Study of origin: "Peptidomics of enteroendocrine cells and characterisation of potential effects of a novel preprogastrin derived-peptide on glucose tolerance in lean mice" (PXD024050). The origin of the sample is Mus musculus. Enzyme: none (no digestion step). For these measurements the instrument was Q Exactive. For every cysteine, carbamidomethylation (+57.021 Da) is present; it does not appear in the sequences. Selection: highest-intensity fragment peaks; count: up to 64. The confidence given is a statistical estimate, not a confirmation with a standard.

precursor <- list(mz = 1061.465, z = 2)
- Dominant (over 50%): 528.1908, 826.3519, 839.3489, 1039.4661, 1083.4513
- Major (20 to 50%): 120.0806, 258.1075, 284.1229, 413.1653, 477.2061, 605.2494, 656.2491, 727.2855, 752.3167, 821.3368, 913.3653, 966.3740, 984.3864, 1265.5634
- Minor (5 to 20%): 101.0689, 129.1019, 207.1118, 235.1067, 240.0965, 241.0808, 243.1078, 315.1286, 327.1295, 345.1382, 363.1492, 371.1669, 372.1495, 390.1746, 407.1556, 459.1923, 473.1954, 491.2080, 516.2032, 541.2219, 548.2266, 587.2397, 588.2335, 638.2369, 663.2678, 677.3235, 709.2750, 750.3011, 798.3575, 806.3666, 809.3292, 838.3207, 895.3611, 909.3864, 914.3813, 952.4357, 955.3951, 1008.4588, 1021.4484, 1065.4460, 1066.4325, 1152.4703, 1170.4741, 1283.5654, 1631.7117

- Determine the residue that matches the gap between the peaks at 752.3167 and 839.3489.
  The match is serine (S): gap 87.0322, residue mass 87.0320.

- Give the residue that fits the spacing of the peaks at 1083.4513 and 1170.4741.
  Between the peaks lies a gap of 87.0228, matching serine (S), for which the residue mass is 87.0320.

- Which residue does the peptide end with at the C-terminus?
  Alanine, symbol A.

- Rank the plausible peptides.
  EQPGEEDQAVSISFGGQEGSA [85%]; EQPGEDEQAVSISFGGQEGSA [15%]

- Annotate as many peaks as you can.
  101.0689 is Q immonium, 120.0806 is F immonium, 207.1118 is int. SF-28, 235.1067 is int. SF, 240.0965 is b2-18, 241.0808 is b2-17, 243.1078 is int. GGQ, 258.1075 is b2, 284.1229 is int. PGE, 315.1286 is int. DQA, 345.1382 is y4-18, 363.1492 is y4, 372.1495 is int. GGQE, 390.1746 is int. FGGQ, 413.1653 is int. PGEE, 473.1954 is y5-18, 491.2080 is y5, 528.1908 is int. PGEED, 541.2219 is b5, 548.2266 is y6, 587.2397 is y7-18, 605.2494 is y7, 656.2491 is int. PGEEDQ, 752.3167 is y8, 821.3368 is y9-18, 839.3489 is y9, 952.4357 is y10, 966.3740 is b9-18, 984.3864 is b9, 1021.4484 is y11-18, 1039.4661 is y11, 1065.4460 is b10-18, 1066.4325 is b10-17, 1083.4513 is b10, 1152.4703 is b11-18, 1170.4741 is b11, 1265.5634 is b12-18, 1283.5654 is b12, 1631.7117 is b16

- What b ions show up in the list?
  b2, b5, b9, b10, b11, b12 and b16.

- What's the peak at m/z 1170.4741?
  m/z 1170.4741 is assigned as b11, that is, the first 11 residues (EQPGEEDQAVS), charge 1+.

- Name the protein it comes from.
  Alpha-defensin 5 (Defa5, P28312), residues 33 to 53 (shared; other genes: 4).